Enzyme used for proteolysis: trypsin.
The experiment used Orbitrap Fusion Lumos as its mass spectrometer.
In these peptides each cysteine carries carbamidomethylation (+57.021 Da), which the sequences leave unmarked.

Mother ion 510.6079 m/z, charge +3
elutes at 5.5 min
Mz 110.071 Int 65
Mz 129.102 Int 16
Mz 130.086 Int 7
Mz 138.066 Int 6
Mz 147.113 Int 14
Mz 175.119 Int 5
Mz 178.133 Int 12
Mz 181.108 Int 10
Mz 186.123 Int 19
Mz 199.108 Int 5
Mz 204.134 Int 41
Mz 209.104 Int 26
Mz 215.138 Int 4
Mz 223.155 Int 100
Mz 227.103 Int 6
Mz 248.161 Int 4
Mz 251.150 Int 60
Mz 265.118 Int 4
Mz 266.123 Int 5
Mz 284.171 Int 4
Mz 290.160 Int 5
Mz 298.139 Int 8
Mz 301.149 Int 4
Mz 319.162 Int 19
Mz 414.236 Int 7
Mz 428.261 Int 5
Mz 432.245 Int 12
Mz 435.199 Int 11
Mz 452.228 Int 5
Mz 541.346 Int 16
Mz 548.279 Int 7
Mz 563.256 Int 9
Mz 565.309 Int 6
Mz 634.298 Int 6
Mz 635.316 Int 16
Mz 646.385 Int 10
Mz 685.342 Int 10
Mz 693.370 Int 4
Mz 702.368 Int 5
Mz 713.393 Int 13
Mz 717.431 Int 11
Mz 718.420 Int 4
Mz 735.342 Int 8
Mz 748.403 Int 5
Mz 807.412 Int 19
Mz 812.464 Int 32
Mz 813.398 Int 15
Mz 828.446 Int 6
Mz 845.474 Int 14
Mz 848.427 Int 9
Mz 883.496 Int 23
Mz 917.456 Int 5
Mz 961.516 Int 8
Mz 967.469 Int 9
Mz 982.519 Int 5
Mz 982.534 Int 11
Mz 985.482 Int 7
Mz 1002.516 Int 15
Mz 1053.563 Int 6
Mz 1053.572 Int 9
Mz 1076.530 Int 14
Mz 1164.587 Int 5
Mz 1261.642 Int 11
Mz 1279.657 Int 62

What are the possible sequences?
HIPEAHQATLLDGK
Estimated confidence: near certain, 99%
Also possible: none in contention

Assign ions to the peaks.
* 110.071 = immonium H
* 129.102 = y1-18
* 130.086 = y1-17
* 147.113 = y1
* 181.108 = int(AH-28)
* 186.123 = y2-18
* 199.108 = int(PE-28)
* 204.134 = y2
* 209.104 = int(AH)
* 215.138 = int(TL)
* 223.155 = a2
* 227.103 = int(PE)
* 251.150 = b2
* 266.123 = int(HQ)
* 298.139 = int(PEA)
* 301.149 = y3-18
* 319.162 = y3
* 414.236 = y4-18
* 432.245 = y4
* 435.199 = int(PEAH)
* 548.279 = b5
* 563.256 = int(PEAHQ)
* 634.298 = int(PEAHQA)
* 646.385 = y6
* 685.342 = b6
* 813.398 = b7
* 828.446 = y8-17
* 845.474 = y8
* 967.469 = b9-18
* 982.534 = y9
* 985.482 = b9
* 1053.572 = y10
* 1164.587 = y11-18
* 1261.642 = y12-18
* 1279.657 = y12